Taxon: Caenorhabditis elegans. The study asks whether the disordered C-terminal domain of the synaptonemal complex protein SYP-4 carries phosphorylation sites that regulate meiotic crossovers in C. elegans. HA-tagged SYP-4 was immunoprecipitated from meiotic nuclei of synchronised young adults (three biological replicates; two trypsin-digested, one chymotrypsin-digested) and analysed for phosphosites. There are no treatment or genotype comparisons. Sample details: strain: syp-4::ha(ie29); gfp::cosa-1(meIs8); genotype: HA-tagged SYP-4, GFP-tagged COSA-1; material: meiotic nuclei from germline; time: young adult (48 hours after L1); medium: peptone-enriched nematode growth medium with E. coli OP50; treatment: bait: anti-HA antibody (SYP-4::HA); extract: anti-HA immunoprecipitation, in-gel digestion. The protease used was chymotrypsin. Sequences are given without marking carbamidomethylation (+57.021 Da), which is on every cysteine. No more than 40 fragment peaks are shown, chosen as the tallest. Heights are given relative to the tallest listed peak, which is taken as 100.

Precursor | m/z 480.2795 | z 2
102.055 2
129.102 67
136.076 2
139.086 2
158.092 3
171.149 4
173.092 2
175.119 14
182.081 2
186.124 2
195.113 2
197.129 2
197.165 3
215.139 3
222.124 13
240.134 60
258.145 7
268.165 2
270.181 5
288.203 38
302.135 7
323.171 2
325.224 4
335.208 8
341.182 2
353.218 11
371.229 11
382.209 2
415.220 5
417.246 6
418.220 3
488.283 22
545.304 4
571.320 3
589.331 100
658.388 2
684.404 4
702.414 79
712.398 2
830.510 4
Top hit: EKITAEIR
Reliability: 0.99
Mods: none | Elemental formula: C41H74N12O14 | Calculated mass: 958.5447 Da | Mass error: -0.3 ppm | Protein: CDK5RAP3 protein homolog (cdkr-3, Q9U2Y2) | Protein positions: 189-196 | Measured neutral mass: 958.544 Da | Order not shown by the fragments: none
Interpreted peaks: {"102.06": "a1", "158.09": "y1-NH3", "173.09": "int TA", "175.12": "y1", "197.13": "int IT-H2O", "215.14": "int IT", "240.13": "b2-H2O", "258.15": "b2", "288.20": "y2", "302.14": "int TAE", "353.22": "b3-H2O", "371.23": "b3", "415.22": "int ITAE", "417.25": "y3", "488.28": "y4", "571.32": "y5-H2O", "589.33": "y5", "684.40": "y6-H2O", "702.41": "y6", "830.51": "y7"}